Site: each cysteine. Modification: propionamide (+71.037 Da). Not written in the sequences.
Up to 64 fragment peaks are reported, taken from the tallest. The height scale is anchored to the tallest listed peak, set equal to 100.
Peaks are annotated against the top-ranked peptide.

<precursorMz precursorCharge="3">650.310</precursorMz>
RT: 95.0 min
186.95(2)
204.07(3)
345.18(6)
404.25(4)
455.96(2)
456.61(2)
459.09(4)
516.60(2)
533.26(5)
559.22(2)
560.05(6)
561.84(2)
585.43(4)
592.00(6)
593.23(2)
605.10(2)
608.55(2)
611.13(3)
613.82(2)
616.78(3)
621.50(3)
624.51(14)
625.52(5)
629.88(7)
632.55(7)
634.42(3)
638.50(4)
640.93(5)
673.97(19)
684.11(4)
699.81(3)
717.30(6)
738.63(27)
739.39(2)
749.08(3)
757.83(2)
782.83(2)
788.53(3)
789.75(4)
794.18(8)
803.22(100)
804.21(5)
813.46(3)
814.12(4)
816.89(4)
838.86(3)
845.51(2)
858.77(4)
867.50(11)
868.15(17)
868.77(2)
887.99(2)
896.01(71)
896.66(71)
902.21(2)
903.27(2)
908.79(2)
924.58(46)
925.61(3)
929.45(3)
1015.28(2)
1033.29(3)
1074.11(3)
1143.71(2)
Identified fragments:
y2: 204.07
y4: 404.25
y5: 533.26
y7: 717.30
y8: 788.53
y12++: 624.51
y13++: 673.97
y14++: 738.63
y15++: 803.22
y16++: 867.50
y17++: 896.01
y18++: 924.58
b4: 345.18
b10: 1033.29
y15-H2O++: 794.18
First choice: TGGEEEVEAMKAALEAEGK (prob. 99%)
Mods: none | Molecular formula: C80H133N21O33S | Share of listed intensity explained: 58% | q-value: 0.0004 | Species: Eubacterium maltosivorans | Residues whose order the peaks leave open: E8-M10, A13-L14, A16-E17, G18-K19

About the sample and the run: The origin of the sample is Eubacterium maltosivorans. Cells harvested at late exponential phase; in-stage-tip preparation with DTT reduction, acrylamide alkylation, on-tip trypsin digestion on C18 membranes; nanoLC-MS/MS on an LTQ-Orbitrap XL. Experimental condition: material: cells; time: late exponential phase. Digestion: trypsin. How were the ions fragmented? By CID. Fragments were measured at unit resolution, so match them within 0.5 m/z.